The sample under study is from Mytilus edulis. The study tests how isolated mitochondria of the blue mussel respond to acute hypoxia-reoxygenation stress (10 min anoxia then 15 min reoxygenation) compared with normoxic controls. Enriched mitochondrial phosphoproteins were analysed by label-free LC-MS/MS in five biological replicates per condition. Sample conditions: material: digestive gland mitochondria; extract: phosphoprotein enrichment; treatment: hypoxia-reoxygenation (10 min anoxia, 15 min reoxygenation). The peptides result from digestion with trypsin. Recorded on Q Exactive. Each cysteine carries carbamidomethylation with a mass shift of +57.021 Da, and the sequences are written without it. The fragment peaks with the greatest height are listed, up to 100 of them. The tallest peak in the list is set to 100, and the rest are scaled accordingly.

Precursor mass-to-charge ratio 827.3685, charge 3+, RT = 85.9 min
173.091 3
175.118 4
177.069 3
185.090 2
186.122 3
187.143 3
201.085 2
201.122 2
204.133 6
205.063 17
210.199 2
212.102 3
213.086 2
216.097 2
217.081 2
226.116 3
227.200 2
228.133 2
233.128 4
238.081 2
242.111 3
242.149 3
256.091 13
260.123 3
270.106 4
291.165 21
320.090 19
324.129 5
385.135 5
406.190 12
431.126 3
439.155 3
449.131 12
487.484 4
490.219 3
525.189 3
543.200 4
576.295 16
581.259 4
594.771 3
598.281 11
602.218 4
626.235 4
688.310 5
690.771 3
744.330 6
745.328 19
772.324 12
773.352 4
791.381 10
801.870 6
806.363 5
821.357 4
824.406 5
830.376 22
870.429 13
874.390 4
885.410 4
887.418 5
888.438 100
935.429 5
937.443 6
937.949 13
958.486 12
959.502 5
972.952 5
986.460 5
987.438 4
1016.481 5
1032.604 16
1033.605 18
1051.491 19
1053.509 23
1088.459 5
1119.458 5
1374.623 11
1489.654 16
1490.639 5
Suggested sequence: M(ox)GDESATLGLN(deam)GEHYPGSAGLDSGK
Probability: 0.98
PTMs: oxidation on M1 and deamidation on N11; Calculated mass: 2479.0809 Da; Mass error: +1.1 ppm; Share of listed intensity explained: 64%; From protein: Protein 4.1 homolog,Cytoskeletal protein 4.1,Band 4.1-like protein 1,Band 4.1-like protein 2,Protein 4.1,Band 4.1-like protein 3 (MEDL_32026, A0A8S3SC82); Neutral mass: 2479.084 Da; Residues whose order the peaks leave open: M1-G2, T7-L8, G12-H14, G17-A19, G20-L21, G24-K25
Peaks accounted for: 173.091 -> internal AT, 177.069 -> a2, 186.122 -> y2-H2O, 204.133 -> y2, 205.063 -> b2, 216.097 -> internal GSA, 217.081 -> internal ES, 242.111 -> internal PGS, 242.149 -> internal AGL, 256.091 -> b3-CH4SO, 260.123 -> internal SAT, 291.165 -> y3, 320.090 -> b3, 324.129 -> internal GEH, 385.135 -> b4-CH4SO, 406.190 -> y4, 431.126 -> b4-H2O, 439.155 -> internal N(deam)GEH, 449.131 -> b4, 543.200 -> b6-CH4SO, 576.295 -> y6, 745.328 -> y15 2+, 791.381 -> y9, 801.870 -> y16 2+, 821.357 -> parent-H2O 3+, 830.376 -> y17 2+, 870.429 -> y10-H2O, 888.438 -> y10, 937.443 -> y19 2+, 937.949 -> y19 2+ M+1, 972.952 -> y20 2+, 1016.481 -> y21 2+, 1051.491 -> y11, 1088.459 -> b11-H2O, 1374.623 -> y14, 1489.654 -> y15